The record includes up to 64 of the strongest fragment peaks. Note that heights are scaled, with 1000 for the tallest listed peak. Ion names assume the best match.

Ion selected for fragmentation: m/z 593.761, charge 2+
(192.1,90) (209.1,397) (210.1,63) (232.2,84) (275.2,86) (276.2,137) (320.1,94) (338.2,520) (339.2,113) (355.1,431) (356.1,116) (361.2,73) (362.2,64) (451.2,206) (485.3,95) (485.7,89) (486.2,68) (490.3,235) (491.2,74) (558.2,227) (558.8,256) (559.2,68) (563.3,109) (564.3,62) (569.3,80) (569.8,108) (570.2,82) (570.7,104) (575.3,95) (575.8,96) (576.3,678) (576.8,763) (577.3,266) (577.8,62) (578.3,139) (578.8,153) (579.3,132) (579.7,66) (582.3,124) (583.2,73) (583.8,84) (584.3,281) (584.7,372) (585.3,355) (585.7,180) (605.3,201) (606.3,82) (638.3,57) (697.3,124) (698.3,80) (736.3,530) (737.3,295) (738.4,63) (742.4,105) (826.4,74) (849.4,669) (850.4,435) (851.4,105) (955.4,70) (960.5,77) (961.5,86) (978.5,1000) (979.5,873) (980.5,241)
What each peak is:
232.2  y2 +GR
361.2  y3 +E
490.3  y4 +E
605.3  y5 +D
736.3  y6 +M
849.4  y7 +I
978.5  y8 +E
558.2  y9^2+ +H
209.1  b2 +AH
338.2  b3 +E
451.2  b4 +I
582.3  b5 +M
697.3  b6 +D
826.4  b7 +E
955.4  b8 +E
960.5  y8-H2O
961.5  y8-NH3
320.1  b3-H2O
584.7  parent-H2O^2+
491.2  y4 isotope
606.3  y5 isotope
737.3  y6 isotope
850.4  y7 isotope
Candidates, best first:
1) AHEIMDEEGR (99%)
Modifications: none
Chemical formula: C47H75N15O19S
Calculated monoisotopic mass: 1185.5084 Da
Matched intensity: 46%
Bonds covered: 8 of 9
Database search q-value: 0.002
Neutral mass: 1185.507 Da
Residues the ladder does not order: G9-R10

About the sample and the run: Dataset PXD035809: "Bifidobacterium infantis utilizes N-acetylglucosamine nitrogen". Organisms in this study: Bifidobacterium longum subsp. infantis and Bifidobacterium longum subsp. infantis ATCC 15697 = JCM 1222 = DSM 20088. Recorded for this sample: strain: ATCC 15697 (UMA 272); material: cells; medium: modified MRS with L-cysteine 0.03% and N-acetylglucosamine 2%; treatment: 15N-labeled N-acetylglucosamine; time: mid-exponential phase. Cleavage enzyme: trypsin. Instrument for these spectra: Orbitrap Fusion. Fragment tolerance: 0.5 m/z.